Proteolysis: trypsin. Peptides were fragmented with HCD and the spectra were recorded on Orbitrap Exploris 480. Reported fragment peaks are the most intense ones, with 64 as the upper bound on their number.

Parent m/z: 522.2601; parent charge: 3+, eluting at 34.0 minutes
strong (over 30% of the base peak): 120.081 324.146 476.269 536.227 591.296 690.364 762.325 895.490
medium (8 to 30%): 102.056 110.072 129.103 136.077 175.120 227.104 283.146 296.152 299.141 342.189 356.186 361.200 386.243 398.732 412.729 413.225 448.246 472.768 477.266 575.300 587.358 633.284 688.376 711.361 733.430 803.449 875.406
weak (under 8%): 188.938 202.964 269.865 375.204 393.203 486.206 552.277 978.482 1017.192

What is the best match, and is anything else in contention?
HWPDPEIVDGMLR
How sure: 99%

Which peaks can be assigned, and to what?
imm(E) 102.056 | imm(H) 110.072 | y1 175.120 | int(PE) 227.104 | y5++ 296.152 | b2 324.146 | a3 393.203 | y4 476.269 | b4 536.227 | y5 591.296 | b5 633.284 | y6 690.364 | b6 762.325 | y7 803.449 | b7 875.406

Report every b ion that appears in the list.
b2, b4, b5, b6 and b7.

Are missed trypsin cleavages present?
None.